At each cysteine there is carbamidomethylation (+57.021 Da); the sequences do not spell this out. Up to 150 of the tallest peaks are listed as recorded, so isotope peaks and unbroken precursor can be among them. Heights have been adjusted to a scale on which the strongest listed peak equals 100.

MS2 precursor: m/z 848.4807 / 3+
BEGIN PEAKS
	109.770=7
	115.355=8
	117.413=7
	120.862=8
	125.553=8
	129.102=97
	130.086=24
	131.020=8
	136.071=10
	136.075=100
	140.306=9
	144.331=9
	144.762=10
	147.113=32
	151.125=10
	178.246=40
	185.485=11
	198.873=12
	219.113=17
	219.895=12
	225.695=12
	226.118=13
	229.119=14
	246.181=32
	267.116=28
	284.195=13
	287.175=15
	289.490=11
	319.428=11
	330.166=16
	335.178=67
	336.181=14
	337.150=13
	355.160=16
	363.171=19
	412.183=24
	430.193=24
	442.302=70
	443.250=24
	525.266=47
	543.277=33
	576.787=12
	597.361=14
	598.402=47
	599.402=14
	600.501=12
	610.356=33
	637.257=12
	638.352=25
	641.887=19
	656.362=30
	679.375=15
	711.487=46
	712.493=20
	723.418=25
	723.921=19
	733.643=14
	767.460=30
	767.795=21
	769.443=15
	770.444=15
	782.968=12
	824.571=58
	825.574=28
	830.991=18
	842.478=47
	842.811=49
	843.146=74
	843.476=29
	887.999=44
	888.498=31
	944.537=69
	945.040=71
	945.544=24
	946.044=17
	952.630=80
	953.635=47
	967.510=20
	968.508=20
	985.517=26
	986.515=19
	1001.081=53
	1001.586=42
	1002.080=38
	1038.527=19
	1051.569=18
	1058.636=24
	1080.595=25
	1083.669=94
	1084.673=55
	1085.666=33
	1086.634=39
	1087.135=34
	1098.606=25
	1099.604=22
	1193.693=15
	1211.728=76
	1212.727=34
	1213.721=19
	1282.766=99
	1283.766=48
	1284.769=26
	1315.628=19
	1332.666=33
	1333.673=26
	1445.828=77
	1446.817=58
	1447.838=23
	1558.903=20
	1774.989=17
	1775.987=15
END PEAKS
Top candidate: EDKGLLLDTLYAQMQLLRPVVK (prob. 99%)
Modifications: none
Formula: C115H195N29O33S
Calculated monoisotopic mass: 2542.4193 Da
Error: +0.4 ppm
Matched intensity: 73%
Backbone bonds with an ion: 16 of 21
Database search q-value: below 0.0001
Neutral mass: 2542.420 Da
Marked peaks: y1-H2O 129.102, y1-NH3 130.086, immonium Y 136.075, y1 147.113, internal-LD 229.119, y2 246.181, internal-GLL 284.195, internal-LDT 330.166, b3-H2O 355.160, b4-H2O 412.183, b4 430.193, y4 442.302, internal-LLDT 443.250, b5-H2O 525.266, b5 543.277, y5 598.402, y5 M+1 599.402, b6-H2O 638.352, y11 2+ 641.887, b6 656.362, y6 711.487, y6 M+1 712.493, y12 2+ 723.418, y12 2+ M+1 723.921, b7 769.443, b7 M+1 770.444, y7 824.571, y7 M+1 825.574, precursor-H2O 3+ 842.478, precursor-H2O 3+ M+1 842.811, precursor-H2O 3+ M+2 843.146, precursor-H2O 3+ M+3 843.476, y15 2+ 887.999, y15 2+ M+1 888.498, y16 2+ 944.537, y16 2+ M+1 945.040, y16 2+ M+2 945.544, y16 2+ M+3 946.044, y8 952.630, y8 M+1 953.635, b9-H2O 967.510, b9-H2O M+1 968.508, b9 985.517, b9 M+1 986.515, y17 2+ 1001.081, y17 2+ M+1 1001.586, y17 2+ M+2 1002.080, b18 2+ 1051.569, b10-H2O 1080.595, y9 1083.669, y9 M+1 1084.673, b10 1098.606, b10 M+1 1099.604, y10 1211.728, y10 M+1 1212.727, y10 M+2 1213.721, y11 1282.766, y11 M+1 1283.766, y11 M+2 1284.769, y12 1445.828, y13 1558.903, y15 1774.989, y15 M+1 1775.987

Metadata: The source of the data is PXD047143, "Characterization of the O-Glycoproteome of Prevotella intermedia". The origin of the sample is Prevotella intermedia ATCC 25611 = DSM 20706. Recorded for this sample: strain: ATCC 25611. Proteins were subjected to digestion with trypsin. Spectra from Orbitrap Fusion Lumos.